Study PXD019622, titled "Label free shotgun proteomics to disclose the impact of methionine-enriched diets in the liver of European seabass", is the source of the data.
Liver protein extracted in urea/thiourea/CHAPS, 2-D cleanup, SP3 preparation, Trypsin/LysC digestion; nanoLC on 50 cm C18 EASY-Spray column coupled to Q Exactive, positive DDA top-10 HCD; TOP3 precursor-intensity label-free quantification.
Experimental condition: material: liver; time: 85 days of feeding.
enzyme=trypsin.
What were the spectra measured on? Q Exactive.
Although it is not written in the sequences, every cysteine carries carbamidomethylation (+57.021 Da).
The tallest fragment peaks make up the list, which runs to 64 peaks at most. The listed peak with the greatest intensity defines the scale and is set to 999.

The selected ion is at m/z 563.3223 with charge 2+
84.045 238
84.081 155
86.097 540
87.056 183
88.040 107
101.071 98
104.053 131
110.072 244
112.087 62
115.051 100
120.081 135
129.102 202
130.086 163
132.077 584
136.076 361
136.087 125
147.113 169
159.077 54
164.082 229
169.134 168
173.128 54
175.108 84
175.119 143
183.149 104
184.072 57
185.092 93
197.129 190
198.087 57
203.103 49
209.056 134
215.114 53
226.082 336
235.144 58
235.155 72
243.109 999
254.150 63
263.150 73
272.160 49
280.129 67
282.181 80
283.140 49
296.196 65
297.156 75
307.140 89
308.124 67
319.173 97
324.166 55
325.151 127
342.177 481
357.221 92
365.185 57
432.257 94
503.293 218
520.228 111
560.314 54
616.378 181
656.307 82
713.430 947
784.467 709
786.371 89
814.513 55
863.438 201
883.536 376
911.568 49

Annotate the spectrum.
  175.119 y1 +R
  319.173 y3 +GS
  432.257 y4 +I
  503.293 y5 +A
  616.378 y6 +L
  713.430 y7 +P
  357.221 y7++
  784.467 y8 +A
  883.536 y9 +V
  243.109 b2 +NQ
  342.177 b3 +V
  226.082 b2-NH3
  324.166 b3-H2O
  325.151 b3-NH3
  87.056 a1
  215.114 a2
  282.181 int(APL)
  84.045 immonium Q-NH3
  86.097 immonium L/I
  101.071 immonium Q
  112.087 immonium R-NH3

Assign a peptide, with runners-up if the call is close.
NQVAPLAIGSR, probability 99%

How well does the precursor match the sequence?
The calculated m/z equals 563.3224; accordingly, the error equals -0.1 ppm.

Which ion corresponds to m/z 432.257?
m/z 432.257 is identified as y4, representing the last 4 residues (IGSR), charge 1+.

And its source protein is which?
Collagen type VI alpha 3 chain (A0A8C4H2E7), residues 1174 to 1184; it is shared, with other genes numbering 2.

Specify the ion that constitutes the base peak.
m/z 243.109 is identified as b2, representing the first 2 residues (NQ), charge 1+.